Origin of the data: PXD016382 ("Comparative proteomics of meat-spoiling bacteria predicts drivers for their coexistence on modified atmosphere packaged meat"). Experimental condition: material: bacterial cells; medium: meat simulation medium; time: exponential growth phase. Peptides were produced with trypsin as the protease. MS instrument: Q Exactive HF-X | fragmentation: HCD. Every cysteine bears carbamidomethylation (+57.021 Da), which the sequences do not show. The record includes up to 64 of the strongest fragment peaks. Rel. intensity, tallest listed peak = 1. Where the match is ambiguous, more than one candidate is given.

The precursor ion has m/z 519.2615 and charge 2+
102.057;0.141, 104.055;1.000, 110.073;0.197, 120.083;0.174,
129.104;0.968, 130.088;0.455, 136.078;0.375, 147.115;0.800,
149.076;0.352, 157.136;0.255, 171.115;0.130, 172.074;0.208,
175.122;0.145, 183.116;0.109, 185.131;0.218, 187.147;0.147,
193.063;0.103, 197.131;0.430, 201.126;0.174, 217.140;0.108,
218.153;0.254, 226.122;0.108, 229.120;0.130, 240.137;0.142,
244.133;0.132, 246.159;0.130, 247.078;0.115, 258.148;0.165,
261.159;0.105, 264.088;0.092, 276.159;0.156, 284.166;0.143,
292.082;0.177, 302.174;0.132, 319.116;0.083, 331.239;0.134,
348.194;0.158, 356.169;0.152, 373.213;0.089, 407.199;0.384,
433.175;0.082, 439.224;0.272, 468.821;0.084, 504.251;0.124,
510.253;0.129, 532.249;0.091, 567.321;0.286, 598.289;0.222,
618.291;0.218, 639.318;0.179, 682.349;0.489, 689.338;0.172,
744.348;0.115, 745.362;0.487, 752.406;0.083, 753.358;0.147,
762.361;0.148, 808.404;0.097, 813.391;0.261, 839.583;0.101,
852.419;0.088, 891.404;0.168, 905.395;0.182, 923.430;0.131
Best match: [Gln->pyro-Glu]-QLMDKYEK (0.99)
Formula: C46H72N10O15S; Calculated mass: 1036.4899 Da; Explained intensity: 53%; Backbone bonds with an ion: 6 of 7; Source protein: UTP--glucose-1-phosphate uridylyltransferase (galU, A0AAW9JYQ2); Protein positions: 143-150; Neutral mass: 1036.508 Da
Annotated peaks: 147.12: y1 | 276.16: y2 | 439.22: y3 | 567.32: y4 | 284.17: y4++ | 682.35: y5 | 813.39: y6 | 407.20: y6++ | 356.17: b3 | 762.36: b6 | 891.40: b7 | 129.10: y1-H2O | 130.09: y1-NH3 | 258.15: y2-H2O | 744.35: b6-H2O | 197.13: a2 | 510.25: p-H2O++ | 244.13: internal-DK | 247.08: internal-MD | 102.06: immonium E | 104.06: immonium M | 136.08: immonium Y